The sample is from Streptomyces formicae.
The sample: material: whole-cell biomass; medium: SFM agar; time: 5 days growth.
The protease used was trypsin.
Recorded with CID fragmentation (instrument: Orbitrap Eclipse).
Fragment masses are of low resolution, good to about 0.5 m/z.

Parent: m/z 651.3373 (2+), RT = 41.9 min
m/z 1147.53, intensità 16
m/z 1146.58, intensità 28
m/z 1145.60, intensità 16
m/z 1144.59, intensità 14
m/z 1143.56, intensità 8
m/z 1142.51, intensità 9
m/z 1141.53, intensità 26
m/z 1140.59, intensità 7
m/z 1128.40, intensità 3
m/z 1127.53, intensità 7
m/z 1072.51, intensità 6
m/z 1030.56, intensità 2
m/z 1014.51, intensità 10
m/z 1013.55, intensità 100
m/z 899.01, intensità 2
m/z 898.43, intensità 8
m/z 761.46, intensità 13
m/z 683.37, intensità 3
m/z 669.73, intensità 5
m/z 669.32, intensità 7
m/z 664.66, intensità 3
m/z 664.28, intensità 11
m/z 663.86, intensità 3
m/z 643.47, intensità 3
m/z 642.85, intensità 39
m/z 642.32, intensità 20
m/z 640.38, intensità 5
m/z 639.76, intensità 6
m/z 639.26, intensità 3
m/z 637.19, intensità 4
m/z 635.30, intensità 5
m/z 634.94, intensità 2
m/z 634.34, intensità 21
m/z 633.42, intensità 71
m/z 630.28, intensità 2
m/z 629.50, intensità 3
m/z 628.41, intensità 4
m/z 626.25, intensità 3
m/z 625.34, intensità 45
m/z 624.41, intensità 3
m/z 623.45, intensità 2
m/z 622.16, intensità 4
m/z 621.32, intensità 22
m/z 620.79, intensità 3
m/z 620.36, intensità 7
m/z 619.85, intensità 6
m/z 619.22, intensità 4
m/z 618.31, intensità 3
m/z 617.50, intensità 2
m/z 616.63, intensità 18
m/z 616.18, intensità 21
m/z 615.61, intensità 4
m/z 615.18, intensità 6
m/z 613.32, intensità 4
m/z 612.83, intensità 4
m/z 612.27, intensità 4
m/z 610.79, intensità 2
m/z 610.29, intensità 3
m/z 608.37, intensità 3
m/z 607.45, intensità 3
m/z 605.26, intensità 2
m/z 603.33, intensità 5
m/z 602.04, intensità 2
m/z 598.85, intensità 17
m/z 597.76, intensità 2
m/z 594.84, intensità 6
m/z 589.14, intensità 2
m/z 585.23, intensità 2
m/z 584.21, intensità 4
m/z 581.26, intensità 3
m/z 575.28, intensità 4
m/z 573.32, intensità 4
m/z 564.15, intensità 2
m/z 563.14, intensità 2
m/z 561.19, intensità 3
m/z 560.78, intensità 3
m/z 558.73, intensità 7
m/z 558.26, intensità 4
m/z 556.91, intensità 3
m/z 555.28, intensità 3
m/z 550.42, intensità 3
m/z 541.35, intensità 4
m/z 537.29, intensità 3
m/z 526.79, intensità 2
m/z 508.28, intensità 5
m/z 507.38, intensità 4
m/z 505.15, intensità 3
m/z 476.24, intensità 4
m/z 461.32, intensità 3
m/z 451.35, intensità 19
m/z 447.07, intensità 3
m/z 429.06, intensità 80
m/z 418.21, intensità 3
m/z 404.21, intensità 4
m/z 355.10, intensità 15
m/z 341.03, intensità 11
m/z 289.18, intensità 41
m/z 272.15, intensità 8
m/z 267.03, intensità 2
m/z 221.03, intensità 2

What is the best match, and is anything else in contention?
  [TMTpro]-GNWVHDNR	firm, 98%

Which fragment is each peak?
mz,ion
272.15,y2-17
289.18,y2
404.21,y3
476.24,b2
541.35,y4
640.38,y5
642.32,precursor-18^2
761.46,b4
898.43,b5
1013.55,b6
1014.51,b6 isotope
1127.53,b7
1128.40,b7 isotope

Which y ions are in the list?
y2, y3, y4 and y5.